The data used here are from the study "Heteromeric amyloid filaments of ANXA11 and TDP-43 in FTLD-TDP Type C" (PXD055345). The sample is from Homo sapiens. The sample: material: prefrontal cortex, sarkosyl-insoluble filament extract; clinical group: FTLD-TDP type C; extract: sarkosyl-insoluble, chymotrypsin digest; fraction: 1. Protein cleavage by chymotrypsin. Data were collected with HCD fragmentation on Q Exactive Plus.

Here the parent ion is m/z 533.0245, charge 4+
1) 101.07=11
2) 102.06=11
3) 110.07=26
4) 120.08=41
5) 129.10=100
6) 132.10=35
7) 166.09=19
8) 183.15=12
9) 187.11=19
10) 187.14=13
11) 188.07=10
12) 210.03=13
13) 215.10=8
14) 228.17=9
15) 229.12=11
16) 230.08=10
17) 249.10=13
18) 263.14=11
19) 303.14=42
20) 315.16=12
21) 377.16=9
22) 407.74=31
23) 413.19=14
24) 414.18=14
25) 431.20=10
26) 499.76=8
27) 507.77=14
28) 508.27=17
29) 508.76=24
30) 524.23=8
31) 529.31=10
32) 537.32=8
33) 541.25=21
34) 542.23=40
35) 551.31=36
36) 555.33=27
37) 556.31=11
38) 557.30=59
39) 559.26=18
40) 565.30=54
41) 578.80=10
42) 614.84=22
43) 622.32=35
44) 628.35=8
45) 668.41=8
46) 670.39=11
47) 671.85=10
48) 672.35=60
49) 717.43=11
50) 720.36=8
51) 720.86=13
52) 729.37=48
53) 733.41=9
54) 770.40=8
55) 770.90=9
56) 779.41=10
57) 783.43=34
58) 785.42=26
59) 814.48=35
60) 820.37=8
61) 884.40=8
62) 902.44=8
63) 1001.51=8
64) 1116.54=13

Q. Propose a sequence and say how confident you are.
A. KVVEEMRGSLVDNIQQHF
Reliability: 99%

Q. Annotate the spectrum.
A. 101.07: imm(Q) | 102.06: imm(E) | 110.07: imm(H) | 120.08: imm(F) | 166.09: y1 | 228.17: b2 | 303.14: y2 | 413.19: y3-H2O | 414.18: y3-NH3 | 431.20: y3 | 499.76: b9-H2O^2 | 508.76: b9^2 | 541.25: y4-H2O | 542.23: y4-NH3 | 559.26: y4 | 565.30: b10^2 | 614.84: b11^2 | 672.35: y5 | 720.36: b13-H2O^2 | 720.86: b13-NH3^2 | 729.37: b13^2 | 884.40: y7-NH3

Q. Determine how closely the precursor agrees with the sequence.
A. The calculated m/z equals 533.0257; accordingly, the error equals -2.2 ppm.

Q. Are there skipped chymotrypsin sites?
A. The missed-cleavage count is 1, with no cut after L10.

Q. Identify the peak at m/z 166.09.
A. m/z 166.09 is due to y1, that is, the last residue (F), charge 1+.